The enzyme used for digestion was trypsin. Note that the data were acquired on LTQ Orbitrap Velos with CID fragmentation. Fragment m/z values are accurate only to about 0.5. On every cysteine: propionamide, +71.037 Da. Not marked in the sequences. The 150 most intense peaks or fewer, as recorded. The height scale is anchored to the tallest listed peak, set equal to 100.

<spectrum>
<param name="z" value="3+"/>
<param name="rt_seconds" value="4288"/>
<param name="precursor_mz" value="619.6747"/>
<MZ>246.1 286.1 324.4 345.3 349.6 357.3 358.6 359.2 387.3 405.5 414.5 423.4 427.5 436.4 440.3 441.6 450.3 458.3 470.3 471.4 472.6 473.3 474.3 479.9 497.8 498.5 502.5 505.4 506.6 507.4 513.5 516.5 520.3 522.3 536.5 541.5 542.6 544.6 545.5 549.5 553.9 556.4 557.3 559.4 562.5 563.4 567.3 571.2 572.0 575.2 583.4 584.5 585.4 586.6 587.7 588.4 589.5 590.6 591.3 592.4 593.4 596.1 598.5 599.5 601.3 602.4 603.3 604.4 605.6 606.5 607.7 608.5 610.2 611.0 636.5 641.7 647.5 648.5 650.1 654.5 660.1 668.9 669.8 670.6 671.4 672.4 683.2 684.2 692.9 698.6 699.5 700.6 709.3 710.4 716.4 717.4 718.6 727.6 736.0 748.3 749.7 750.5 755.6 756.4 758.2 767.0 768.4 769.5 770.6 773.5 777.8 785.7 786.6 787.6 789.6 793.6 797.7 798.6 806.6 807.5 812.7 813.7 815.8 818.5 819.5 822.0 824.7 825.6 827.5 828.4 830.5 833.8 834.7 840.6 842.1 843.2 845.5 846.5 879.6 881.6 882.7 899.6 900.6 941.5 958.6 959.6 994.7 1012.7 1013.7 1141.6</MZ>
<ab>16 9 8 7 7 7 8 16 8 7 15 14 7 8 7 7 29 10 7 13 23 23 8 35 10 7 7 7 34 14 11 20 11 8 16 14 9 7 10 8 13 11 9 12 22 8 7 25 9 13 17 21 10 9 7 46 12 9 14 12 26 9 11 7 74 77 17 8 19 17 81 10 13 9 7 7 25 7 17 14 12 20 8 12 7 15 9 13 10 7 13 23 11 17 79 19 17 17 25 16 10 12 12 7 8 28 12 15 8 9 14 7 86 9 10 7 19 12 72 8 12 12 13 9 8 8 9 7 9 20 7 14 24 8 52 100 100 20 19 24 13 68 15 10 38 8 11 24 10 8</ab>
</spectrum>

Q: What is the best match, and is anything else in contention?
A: TALTATLNILEQDNLAR, 99%

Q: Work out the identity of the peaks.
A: y15++ = 843.2, y7+ = 845.5, y14++ = 786.6, y6+ = 716.4, b15++ = 806.6, b9+ = 899.6, b16++ = 842.1, y5+ = 588.4, y8+ = 958.6, y8++ = 479.9, b10++ = 506.6, b9++ = 450.3, y10++ = 593.4, y13++ = 736.0, b10+ = 1012.7, y12++ = 700.6, y4+ = 473.3, y7-NH3+ = 828.4, y7+ iso1 = 846.5, y6+ iso1 = 717.4, y11++ = 650.1, y9++ = 536.5, b9+ iso1 = 900.6, b7+ = 672.4, b6+ = 559.4, y5+ iso1 = 589.5, b13++ = 692.9, b10+ iso1 = 1013.7, b5+ = 458.3, y7-H2O+ = 827.5, b4+ = 387.3, b11+ = 1141.6, y8+ iso1 = 959.6, y4+ iso1 = 474.3, b5-H2O+ = 440.3

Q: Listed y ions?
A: y4, y5, y6, y7, y8, y9, y10, y11, y12, y13, y14 and y15.

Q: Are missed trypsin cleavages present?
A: The peptide contains none.